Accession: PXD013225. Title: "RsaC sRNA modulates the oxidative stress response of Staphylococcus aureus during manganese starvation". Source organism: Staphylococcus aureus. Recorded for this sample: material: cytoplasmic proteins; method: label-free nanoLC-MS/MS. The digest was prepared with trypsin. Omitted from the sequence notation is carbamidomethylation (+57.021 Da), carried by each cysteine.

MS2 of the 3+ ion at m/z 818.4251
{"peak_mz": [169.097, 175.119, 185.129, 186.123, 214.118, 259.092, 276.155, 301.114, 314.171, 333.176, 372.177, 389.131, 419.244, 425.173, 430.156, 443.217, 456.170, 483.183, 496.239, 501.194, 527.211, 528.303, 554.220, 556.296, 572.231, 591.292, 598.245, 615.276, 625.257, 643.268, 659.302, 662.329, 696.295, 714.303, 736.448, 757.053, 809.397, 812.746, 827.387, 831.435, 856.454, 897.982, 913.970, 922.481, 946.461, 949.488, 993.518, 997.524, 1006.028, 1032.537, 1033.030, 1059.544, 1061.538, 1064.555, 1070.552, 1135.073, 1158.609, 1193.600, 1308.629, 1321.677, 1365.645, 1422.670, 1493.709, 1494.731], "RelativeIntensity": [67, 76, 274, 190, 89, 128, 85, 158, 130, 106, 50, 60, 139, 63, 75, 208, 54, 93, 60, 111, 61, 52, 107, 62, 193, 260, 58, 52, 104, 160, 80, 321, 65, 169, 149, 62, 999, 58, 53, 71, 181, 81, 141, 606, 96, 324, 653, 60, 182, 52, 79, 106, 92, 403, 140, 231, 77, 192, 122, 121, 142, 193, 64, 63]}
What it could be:
- ALEEIADGKIRPVISSDYYGKE [90%]
Mods: none
Elemental formula: C109H173N27O37
Precursor mass error: +2.0 ppm
Matched intensity: 27%
Backbone bonds with an ion: 10 of 21
From protein: DNA-directed RNA polymerase subunit omega (rpoZ, P66725)
Species: Staphylococcus aureus
Measured neutral mass: 2452.253 Da
Order not fixed by the main ion series: A1-L2, G8-D17, K21-E22
Interpreted peaks:
  949.488 y17^2
  185.129 b2
  1135.073 y20^2
  443.217 b4
  1006.028 y18^2
  856.454 y15^2
  913.970 y16^2
  1070.552 y19^2
  314.171 b3
  333.176 y3
  1061.538 y19-H2O^2
  276.155 y2
  897.982 b17^2
  659.302 y5
  556.296 b5
  757.053 y20^3
  496.239 y4
  812.746 precursor-NH3^3
  528.303 a5
  372.177 LEE internal